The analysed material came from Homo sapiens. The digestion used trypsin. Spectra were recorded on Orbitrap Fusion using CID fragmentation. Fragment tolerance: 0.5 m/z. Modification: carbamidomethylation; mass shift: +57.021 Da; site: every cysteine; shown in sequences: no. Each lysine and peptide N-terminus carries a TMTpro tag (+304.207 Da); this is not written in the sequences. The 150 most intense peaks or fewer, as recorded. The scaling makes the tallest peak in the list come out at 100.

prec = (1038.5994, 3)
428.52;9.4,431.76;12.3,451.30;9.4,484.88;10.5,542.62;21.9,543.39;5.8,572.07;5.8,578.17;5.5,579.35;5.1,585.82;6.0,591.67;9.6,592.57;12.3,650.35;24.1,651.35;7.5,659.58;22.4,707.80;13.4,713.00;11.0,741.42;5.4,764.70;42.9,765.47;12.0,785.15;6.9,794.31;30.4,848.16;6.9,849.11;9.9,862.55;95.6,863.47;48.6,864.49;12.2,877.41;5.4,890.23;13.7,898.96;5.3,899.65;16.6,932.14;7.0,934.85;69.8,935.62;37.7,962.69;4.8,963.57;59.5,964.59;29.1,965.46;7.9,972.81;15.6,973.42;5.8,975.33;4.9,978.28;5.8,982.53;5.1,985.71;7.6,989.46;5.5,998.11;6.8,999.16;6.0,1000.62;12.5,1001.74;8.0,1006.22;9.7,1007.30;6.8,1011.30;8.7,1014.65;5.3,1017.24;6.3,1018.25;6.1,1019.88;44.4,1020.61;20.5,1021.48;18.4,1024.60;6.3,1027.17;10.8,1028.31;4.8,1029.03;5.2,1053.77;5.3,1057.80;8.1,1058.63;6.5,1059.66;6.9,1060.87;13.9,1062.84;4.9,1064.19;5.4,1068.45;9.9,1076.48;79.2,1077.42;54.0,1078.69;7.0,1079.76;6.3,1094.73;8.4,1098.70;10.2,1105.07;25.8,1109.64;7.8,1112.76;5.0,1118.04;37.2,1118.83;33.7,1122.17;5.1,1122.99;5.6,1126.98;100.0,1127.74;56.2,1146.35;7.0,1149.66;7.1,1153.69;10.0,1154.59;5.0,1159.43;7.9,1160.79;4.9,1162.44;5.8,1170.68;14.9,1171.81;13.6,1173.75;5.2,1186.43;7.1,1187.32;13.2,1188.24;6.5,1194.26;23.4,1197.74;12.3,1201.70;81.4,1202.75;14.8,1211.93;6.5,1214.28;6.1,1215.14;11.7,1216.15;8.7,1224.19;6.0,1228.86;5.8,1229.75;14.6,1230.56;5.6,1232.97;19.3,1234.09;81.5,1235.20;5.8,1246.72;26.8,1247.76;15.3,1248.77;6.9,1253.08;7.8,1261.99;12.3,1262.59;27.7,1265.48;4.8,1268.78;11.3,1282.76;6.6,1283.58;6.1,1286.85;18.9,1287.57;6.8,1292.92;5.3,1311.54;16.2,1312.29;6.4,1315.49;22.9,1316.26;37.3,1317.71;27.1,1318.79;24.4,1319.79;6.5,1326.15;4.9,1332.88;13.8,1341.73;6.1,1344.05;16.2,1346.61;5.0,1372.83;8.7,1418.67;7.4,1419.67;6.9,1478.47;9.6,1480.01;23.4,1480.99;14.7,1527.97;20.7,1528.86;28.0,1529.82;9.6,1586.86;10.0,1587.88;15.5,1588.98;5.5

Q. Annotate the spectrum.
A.
y5++	431.76
y1	451.30
y3	650.35
y3 isotope	651.35
b9++	659.58
b10++	707.80
b11++	764.70
y13++	794.31
y5	862.55
y5 isotope	863.47
y15++	898.96
b15++	934.85
y6	963.57
y6 isotope	964.59
y16++	972.81
b6-H2O	982.53
b6	1000.62
b6 isotope	1001.74
b17++	1019.88
y17++	1029.03
y18++	1057.80
y7 or b18++	1076.48
b19++	1126.98
b8-NH3	1153.69
b8-NH3 isotope	1154.59
b8	1170.68
b8 isotope	1171.81
y21++	1214.28
b21++	1232.97
y9	1246.72
y9 isotope	1247.76
y22++	1262.59
b9	1317.71
b9 isotope	1318.79
y11	1418.67
y11 isotope	1419.67
b11	1527.97
y13	1586.86

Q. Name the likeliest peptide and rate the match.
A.
- ERPISLGIFPLPAGDGLLTPDAQK 0.99

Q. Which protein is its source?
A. C-Jun-amino-terminal kinase-interacting protein 4 (SPAG9, O60271), residues 199 to 222.

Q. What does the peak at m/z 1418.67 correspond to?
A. mz=1418.67; ion=y11; description=the last 11 residues (GDGLLTPDAQK), charge 1+